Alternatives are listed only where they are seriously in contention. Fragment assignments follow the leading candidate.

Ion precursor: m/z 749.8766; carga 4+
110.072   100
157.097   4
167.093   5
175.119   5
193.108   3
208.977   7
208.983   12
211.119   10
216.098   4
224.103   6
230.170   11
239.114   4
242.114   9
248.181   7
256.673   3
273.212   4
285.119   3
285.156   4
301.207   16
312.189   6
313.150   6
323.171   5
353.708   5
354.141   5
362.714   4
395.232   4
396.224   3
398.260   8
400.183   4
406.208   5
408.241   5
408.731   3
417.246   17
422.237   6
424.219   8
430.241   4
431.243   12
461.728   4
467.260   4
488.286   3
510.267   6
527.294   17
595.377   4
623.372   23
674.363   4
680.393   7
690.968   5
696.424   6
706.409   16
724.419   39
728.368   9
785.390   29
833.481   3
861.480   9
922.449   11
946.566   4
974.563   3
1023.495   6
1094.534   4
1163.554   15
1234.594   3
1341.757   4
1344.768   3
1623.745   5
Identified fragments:
175.119,y1
430.241,y4
527.294,y5
728.368,y8
785.390,y9
922.449,y10
461.728,y10++
1023.495,y11
1094.534,y12
1163.554,y13
1234.594,y14
1623.745,y19
301.207,b1
398.260,b2
623.372,b4
724.419,b5
861.480,b6
431.243,b6++
974.563,b7
510.267,y5-NH3
706.409,b5-H2O
422.237,b6-H2O++
273.212,a1
595.377,a4
696.424,a5
833.481,a6
946.566,a7
211.119,TH-CO internal
216.098,SGA internal
224.103,PSG-H2O internal
239.114,TH internal
242.114,PSG internal
285.119,GSAS(-18.01) internal
313.150,PSGA internal
323.171,PPQ internal
400.183,PSGAS internal
424.219,PPQT internal
674.363,PPQTHL internal
110.072,H immonium
230.170,whole tag
Best hit: (+229.16)-APPQTHLPSGASSGTGSAS(-18.01)ATHGGGSPPGTR
Estimated confidence: 0.85
Other contenders: n/a
Modifications: a TMT 6/10/11-plex tag on the N-terminus and dehydration on S19
Formula: C122[13C]4H199N40[15N]O44
Intensity explained: 78%
Cleavages seen: 17 of 30
Protein match: Large proline-rich protein BAG6 (BAG6, P46379)
Position in protein: 88-118
Protein's organism: Homo sapiens
Observed mass: 2995.477 Da

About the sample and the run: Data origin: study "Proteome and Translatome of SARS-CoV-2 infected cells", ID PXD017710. Derived from Homo sapiens. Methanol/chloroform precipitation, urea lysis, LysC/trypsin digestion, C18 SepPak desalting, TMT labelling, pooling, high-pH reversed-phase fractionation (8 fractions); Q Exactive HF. Protease: trypsin. The spectra come from Q Exactive HF, and fragmentation was by HCD.